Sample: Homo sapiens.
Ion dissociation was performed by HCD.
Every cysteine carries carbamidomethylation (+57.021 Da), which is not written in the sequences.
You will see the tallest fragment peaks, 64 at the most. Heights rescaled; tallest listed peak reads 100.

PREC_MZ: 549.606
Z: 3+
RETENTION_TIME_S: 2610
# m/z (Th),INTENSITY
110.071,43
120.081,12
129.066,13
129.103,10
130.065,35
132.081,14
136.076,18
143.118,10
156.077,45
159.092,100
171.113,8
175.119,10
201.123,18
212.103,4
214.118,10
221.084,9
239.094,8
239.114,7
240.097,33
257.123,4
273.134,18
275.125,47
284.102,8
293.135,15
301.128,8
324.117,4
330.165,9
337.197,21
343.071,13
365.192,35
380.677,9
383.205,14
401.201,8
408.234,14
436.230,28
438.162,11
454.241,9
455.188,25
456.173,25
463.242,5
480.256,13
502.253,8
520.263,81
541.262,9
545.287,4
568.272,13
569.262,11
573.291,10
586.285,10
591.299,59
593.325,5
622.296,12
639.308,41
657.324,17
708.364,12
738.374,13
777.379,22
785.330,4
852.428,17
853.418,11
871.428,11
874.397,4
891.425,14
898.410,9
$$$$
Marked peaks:
110.071  immonium H
129.066  int. AG
143.118  int. AV-CO
156.077  y1
159.092  immonium W
171.113  int. AV
214.118  int. VN
239.114  b2-H2O
240.097  b2-NH3
257.123  b2
273.134  int. NW-CO
275.125  y2-H2O
293.135  y2
301.128  int. NW
330.165  int. TDI
365.192  int. GGLH
401.201  int. TDIA
455.188  b4-H2O
456.173  b4-NH3
463.242  y4
520.263  y5
568.272  b5-H2O
569.262  b5-NH3
586.285  b5
591.299  y6
639.308  b6-H2O
657.324  b6
738.374  b7-H2O
777.379  y7
852.428  b8-H2O
874.397  y8-NH3
891.425  y8
Candidate: QQTDIAVNWAGGLHH [0.99]
Formula: C72H107N23O22; Protein: Histone deacetylase 1 (HDAC1, Q13547); Position in protein: 127-141; Organism: Homo sapiens; Measured neutral mass: 1645.796 Da